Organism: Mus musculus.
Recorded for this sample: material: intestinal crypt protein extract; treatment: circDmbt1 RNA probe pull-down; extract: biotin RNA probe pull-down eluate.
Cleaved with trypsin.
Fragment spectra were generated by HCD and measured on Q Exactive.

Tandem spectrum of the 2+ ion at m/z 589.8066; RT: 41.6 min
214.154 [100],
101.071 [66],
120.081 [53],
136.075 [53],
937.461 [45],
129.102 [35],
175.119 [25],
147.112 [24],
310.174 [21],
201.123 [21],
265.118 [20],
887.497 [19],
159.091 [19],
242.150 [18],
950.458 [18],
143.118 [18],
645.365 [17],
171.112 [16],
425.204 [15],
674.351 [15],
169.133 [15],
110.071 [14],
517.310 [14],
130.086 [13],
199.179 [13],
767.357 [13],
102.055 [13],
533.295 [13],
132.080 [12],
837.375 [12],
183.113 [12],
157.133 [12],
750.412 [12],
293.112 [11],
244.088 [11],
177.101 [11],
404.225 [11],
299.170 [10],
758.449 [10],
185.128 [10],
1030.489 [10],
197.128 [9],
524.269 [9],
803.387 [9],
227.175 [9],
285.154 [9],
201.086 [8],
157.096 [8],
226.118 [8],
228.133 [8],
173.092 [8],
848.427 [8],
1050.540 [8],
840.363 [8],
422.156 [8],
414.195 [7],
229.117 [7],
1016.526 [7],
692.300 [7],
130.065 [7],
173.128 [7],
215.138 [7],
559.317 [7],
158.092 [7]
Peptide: (+57.02)-ALGLNEVDYK (0.80)
Precursor neutral mass: 1177.599 Da
Interpreted peaks:
a2 214.154
a1 101.071
imm(Y) 136.075
y8 937.461
y1-H2O 129.102
y1 147.112
y2 310.174
b2 242.150
y3 425.204
y1-NH3 130.086
y6 767.357
imm(E) 102.055
b3 299.170
y4 524.269
int. GLN 285.154
y9 1050.540
int. GLNE 414.195